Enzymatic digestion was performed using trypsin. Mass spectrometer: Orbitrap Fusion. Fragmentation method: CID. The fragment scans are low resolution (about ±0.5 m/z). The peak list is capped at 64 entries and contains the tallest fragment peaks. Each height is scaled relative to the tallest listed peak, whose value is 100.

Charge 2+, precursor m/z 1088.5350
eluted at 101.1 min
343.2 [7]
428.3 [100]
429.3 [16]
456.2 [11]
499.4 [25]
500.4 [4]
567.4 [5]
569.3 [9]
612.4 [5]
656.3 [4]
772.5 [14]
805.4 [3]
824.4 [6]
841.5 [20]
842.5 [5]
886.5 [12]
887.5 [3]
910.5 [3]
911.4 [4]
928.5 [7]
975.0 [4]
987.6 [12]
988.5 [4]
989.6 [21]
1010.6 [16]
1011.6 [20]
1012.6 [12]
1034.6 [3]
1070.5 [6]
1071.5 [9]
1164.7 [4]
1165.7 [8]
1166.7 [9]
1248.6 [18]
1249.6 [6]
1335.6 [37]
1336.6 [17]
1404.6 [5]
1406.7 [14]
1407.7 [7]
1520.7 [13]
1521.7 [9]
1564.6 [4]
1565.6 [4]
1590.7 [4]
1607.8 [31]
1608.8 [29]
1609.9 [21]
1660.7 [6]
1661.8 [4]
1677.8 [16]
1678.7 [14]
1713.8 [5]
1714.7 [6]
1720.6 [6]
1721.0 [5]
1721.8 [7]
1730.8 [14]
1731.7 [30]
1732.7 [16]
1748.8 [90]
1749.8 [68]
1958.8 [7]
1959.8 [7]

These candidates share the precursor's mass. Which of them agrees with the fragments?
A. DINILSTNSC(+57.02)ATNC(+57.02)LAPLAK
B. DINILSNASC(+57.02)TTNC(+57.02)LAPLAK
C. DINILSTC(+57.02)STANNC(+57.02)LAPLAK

DINILSNASC(+57.02)TTNC(+57.02)LAPLAK (B). Matched ions (b and y): 18 for A, 23 for B and 18 for C.

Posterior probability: 99%
Labelled peaks: b_3 at 343.2, y_4 at 428.3, y_4 iso1 at 429.3, b_4 at 456.2, y_5 at 499.4, y_5 iso1 at 500.4, b_5 at 569.3, y_6 at 612.4, b_6 at 656.3, y_7 at 772.5, b_8-NH3 at 824.4, b_8 at 841.5, b_8 iso1 at 842.5, y_8 at 886.5, y_8 iso1 at 887.5, b_9-H2O at 910.5, b_9-NH3 at 911.4, b_9 at 928.5, y_9 at 987.6, y_9 iso1 at 988.5, b_10-NH3 or y_10-NH3 at 1071.5, y_11 at 1248.6, y_11 iso1 at 1249.6, y_12 at 1335.6, y_12 iso1 at 1336.6, b_13 at 1404.6, y_13 at 1406.7, y_13 iso1 at 1407.7, y_14 at 1520.7, y_14 iso1 at 1521.7, b_14 at 1564.6, b_14 iso1 at 1565.6, y_15-NH3 at 1590.7, y_15 at 1607.8, y_15 iso1 at 1608.8, b_15-NH3 at 1660.7, b_15-NH3 iso1 at 1661.8, b_15 at 1677.8, b_15 iso1 at 1678.7, y_16 at 1721.0, b_16-H2O at 1730.8, b_16-NH3 at 1731.7, b_16-NH3 iso1 at 1732.7, b_16 at 1748.8, b_16 iso1 at 1749.8, b_18 at 1958.8, b_18 iso1 at 1959.8